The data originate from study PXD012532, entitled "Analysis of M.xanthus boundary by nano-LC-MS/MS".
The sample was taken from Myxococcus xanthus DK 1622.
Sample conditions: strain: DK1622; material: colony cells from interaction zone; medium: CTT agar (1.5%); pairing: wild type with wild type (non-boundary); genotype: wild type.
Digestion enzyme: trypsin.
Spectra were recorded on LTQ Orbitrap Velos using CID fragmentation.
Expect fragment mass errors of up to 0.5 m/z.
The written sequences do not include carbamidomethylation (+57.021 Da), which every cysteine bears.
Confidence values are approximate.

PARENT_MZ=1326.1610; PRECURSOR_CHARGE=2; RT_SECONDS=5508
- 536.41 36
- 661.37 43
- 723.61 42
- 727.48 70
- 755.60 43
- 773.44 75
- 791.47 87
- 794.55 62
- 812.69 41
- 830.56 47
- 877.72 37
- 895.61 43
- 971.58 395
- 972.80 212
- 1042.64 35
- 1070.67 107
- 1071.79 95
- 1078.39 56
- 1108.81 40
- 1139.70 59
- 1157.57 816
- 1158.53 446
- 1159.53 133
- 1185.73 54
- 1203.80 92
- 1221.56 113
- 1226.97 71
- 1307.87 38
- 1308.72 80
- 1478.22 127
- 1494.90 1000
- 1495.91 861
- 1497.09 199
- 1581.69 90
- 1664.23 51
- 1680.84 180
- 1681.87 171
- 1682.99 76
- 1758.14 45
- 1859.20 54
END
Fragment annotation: 727.48 is y6, 971.58 is y8, 1070.67 is y9, 1494.90 is y14, 1078.39 is y20++, 794.55 is b7, 895.61 is b8, 1042.64 is b9, 1157.57 is b10, 1581.69 is b15, 791.47 is b15++, 1680.84 is b16, 1139.70 is b10-H2O, 1158.53 is b10 M+1, 1495.91 is y14 M+1, 1681.87 is b16 M+1
Suggested sequence: IMDHPEATFDPGNGVVPFPNDLLR 0.90
Precursor mass error: +8.5 ppm
Share of listed intensity explained: 71%
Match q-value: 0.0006
Protein: Lipoprotein (MXAN_7039, Q1CWS1)
Organism: Myxococcus xanthus
Peptide ends: one end was not made by the enzyme
Residues the ladder does not order: I1-H4, P5-A7, P11-V15, P17-F18, P19-R24